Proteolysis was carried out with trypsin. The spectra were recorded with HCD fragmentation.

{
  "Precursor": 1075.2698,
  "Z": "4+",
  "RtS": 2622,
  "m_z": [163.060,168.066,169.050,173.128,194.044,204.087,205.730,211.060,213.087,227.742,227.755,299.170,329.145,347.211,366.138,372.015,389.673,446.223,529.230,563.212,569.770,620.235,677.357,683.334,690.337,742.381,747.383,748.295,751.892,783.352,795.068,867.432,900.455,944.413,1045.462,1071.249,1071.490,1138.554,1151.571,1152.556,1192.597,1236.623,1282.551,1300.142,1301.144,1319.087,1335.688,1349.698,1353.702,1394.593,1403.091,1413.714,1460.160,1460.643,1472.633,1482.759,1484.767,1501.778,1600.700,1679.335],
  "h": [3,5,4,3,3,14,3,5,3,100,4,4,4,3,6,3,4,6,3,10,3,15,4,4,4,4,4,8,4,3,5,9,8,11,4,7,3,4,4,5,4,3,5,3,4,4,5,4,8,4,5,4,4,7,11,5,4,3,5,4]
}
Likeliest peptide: EPLELTTAHYVVFPSGSLEETVQAVQPDSQTPVQGPGC[Carbamidomethyl]TE
Conf.: about even, 60%
Measured neutral mass: 4297.050 Da
Explained peaks: 299.170 internal VQA, 329.145 internal PSGS, 563.212 y5, 620.235 y6, 677.357 b12^2, 748.295 y7, 944.413 y9, 1045.462 y10, 1236.623 b11-H2O, 1300.142 b24^2, 1335.688 b12-H2O, 1349.698 b25^2, 1353.702 b12, 1413.714 b26^2, 1472.633 y14, 1482.759 b13-H2O, 1600.700 y15